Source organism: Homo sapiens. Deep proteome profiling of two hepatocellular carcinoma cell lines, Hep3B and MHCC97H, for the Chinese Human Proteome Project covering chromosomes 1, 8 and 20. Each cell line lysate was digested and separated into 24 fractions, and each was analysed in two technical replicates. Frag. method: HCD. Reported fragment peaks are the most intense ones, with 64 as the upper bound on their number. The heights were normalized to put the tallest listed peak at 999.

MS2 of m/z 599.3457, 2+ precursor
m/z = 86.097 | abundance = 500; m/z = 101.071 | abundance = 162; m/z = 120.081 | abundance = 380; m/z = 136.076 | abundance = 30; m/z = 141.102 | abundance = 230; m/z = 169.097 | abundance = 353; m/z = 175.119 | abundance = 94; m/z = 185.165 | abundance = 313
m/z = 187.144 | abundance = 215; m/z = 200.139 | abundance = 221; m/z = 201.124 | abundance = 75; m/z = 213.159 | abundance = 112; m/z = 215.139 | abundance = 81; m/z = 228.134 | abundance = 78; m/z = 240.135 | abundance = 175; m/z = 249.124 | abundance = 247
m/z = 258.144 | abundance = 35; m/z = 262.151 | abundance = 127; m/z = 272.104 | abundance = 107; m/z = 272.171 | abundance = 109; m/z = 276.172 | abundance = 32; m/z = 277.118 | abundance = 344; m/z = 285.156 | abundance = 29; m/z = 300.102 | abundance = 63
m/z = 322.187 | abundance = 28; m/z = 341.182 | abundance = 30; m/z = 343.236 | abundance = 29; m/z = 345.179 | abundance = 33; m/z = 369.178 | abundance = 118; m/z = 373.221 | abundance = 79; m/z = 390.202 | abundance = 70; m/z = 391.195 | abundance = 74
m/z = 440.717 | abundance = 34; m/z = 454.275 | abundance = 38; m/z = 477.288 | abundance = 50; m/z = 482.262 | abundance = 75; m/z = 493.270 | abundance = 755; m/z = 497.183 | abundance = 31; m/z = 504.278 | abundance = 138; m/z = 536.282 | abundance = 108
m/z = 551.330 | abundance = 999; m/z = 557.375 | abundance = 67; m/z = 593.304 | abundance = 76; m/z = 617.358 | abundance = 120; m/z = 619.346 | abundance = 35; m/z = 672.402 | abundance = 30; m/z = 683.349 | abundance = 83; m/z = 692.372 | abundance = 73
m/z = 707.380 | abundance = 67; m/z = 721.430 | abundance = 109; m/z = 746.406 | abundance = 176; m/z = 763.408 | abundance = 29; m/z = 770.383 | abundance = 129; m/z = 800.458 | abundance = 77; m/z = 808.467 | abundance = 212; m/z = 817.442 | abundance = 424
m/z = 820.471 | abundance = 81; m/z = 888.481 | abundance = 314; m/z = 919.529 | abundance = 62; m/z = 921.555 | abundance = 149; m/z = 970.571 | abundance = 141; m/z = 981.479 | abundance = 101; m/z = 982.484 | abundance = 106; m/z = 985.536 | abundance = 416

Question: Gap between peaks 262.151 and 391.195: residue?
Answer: The observed gap, 129.044, agrees with the residue mass of glutamate (E), 129.043.

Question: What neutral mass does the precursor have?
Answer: The neutral mass is 1196.677 Da, from (m/z − 1.00728) × 2.

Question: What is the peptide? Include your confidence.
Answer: LVPAAELLESR (confidence 0.99)

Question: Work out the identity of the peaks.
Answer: 86.097 is L/I immonium, 175.119 is y1, 185.165 is a2, 213.159 is b2, 240.135 is internal-PAA, 262.151 is y2, 369.178 is internal-PAAE, 391.195 is y3, 482.262 is internal-PAAEL, 493.270 is y9^2, 504.278 is y4, 617.358 is y5, 746.406 is y6, 817.442 is y7, 888.481 is y8, 985.536 is y9

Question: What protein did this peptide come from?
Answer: Plectin (PLEC, Q15149), residues 3117 to 3127.

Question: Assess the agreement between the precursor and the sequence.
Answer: The computed m/z is 599.3455; the error is therefore +0.3 ppm.

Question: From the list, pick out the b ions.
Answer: b2.

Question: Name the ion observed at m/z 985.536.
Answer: The peak at m/z 985.536 is assigned to y9, which represents the last 9 residues (PAAELLESR), charge 1+.